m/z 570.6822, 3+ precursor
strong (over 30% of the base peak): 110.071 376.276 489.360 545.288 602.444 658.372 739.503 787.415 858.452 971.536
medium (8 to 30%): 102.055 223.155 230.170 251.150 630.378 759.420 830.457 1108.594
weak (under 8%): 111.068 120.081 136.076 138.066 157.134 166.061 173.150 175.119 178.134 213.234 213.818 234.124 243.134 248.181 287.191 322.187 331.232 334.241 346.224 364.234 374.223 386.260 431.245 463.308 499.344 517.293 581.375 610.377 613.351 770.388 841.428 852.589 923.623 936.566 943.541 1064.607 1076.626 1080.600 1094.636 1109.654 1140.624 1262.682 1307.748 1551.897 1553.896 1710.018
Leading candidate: (tmt)-GSGNLEAIHIIK(tmt)
Confidence in the match: 99%
Mods: a TMT 6/10/11-plex tag on the N-terminus and a TMT 6/10/11-plex tag on K12 | Error: +0.4 ppm | Matched intensity: 90% | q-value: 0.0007 | Order taken from the database: none
Fragment annotation:
m/z 489.360: y(2)
m/z 110.071: imm(H)
m/z 858.452: b(7)
m/z 787.415: b(6)
m/z 602.444: y(3)
m/z 376.276: y(1)
m/z 545.288: b(4)
m/z 739.503: y(4)
m/z 658.372: b(5)
m/z 971.536: b(8)
m/z 223.155: internal-IH-CO
m/z 230.170: tag ion
m/z 251.150: internal-IH
m/z 102.055: imm(E)
m/z 630.378: a(5)
m/z 1108.594: b(9)
m/z 830.457: a(7)
m/z 759.420: a(6)
m/z 943.541: a(8)
m/z 431.245: b(3)
m/z 322.187: internal-AIH
m/z 770.388: b(6)-NH3
m/z 364.234: internal-IHI
m/z 517.293: a(4)
m/z 852.589: y(5)
m/z 374.223: b(2)
m/z 243.134: internal-LE
m/z 287.191: b(1)
m/z 923.623: y(6)
m/z 1080.600: a(9)
m/z 841.428: b(7)-NH3

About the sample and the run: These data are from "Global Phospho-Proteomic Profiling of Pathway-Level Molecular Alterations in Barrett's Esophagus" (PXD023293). Sample organism: Homo sapiens. Sample conditions: material: esophageal biopsy; multiplexed: Barrett's esophagus, paired adjacent normal and non-Barrett's control biopsies. Digestion was done with trypsin. The mass spectrometer used for acquisition was Q Exactive HF-X. The software merged each recognised isotope cluster into one peak at charge 1.